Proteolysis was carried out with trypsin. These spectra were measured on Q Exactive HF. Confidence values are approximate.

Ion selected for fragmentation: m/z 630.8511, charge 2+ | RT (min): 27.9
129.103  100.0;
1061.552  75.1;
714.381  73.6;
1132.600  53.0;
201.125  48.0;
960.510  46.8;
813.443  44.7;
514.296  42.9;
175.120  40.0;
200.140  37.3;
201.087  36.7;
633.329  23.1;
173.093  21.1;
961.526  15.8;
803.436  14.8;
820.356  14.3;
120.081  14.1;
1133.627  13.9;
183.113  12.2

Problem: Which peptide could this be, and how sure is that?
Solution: KATFVAEPLER [almost certain]

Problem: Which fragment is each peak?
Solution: y1 175.120, y4 514.296, y6 714.381, y7 813.443, y8 960.510, y9 1061.552, y10 1132.600, b2 200.140, b2-NH3 183.113, internal AT 173.093, internal AE 201.087, Imm-F 120.081

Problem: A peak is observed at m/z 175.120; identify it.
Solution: m/z 175.120 is y1: the last residue (R), charge 1+.

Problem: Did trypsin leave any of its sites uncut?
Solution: Missed cleavage count: 1; located after K1.

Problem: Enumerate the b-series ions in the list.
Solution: b2.